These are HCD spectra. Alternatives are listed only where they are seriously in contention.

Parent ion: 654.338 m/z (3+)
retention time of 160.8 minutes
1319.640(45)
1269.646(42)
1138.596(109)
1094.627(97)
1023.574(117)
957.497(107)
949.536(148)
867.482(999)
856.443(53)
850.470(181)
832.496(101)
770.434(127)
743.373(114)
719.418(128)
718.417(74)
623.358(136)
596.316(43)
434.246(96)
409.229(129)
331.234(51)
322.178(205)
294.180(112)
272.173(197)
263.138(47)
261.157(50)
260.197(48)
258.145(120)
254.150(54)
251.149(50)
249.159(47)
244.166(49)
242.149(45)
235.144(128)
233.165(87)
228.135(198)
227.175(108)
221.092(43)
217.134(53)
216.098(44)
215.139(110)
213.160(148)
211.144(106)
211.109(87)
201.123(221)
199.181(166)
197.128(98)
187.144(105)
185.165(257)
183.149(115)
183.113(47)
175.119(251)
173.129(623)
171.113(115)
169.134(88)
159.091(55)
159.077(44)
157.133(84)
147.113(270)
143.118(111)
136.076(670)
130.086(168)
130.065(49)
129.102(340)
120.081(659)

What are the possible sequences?
SLYGISAMDGVPFTLHPR
Match confidence: highly likely

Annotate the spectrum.
imm(F) = 120.081, imm(Y) = 136.076, int(GI-CO) = 143.118, int(SA) = 159.077, int(VP-CO) = 169.134, int(GI) = 171.113, a2 = 173.129, y1 = 175.119, b2-H2O = 183.113, int(TL-CO) = 187.144, int(VP) = 197.128, b2 = 201.123, int(TL) = 215.139, int(YG) = 221.092, int(LH) = 251.149, int(GVP) = 254.150, int(GIS) = 258.145, y2 = 272.173, y3 = 409.229, y7++ = 434.246, int(PFTLH) = 596.316, y5 = 623.358, y6 = 770.434, y7-NH3 = 850.470, y7 = 867.482, y8-NH3 = 949.536, y9 = 1023.574, y10 = 1138.596, y11 = 1269.646

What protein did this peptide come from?
Multivesicular body subunit 12A (MVB12A, Q96EY5), residues 208 to 225.

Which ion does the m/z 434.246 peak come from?
The peak at m/z 434.246 belongs to y7++, i.e. the last 7 residues (PFTLHPR), charge 2+.

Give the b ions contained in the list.
b2.

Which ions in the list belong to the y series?
y1, y2, y3, y5, y6, y7, y9, y10 and y11.